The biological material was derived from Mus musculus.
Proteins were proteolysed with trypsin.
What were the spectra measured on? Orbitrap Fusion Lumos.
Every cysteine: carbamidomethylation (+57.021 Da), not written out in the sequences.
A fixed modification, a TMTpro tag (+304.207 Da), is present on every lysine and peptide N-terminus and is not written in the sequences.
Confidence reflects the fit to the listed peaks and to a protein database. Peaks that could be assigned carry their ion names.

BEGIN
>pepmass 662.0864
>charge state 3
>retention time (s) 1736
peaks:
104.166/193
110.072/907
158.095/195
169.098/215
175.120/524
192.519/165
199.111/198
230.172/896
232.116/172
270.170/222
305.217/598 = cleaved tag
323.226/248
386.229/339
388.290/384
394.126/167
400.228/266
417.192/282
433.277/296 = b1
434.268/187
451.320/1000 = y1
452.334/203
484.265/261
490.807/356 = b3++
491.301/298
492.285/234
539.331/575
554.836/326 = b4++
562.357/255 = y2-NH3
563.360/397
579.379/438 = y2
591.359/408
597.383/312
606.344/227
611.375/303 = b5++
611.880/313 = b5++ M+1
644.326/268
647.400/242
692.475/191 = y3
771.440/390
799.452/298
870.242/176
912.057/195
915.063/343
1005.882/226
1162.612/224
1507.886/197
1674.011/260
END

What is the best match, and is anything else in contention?
QKDQLAIQK (secure)

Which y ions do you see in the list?
y1, y2 and y3.

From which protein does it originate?
GRIP and coiled-coil domain-containing protein 1 (Gcc1, Q9D4H2), residues 385 to 393.

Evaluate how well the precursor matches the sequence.
The m/z calculates to 662.0839, so the error is +3.8 ppm.

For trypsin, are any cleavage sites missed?
After K2; 1 in total.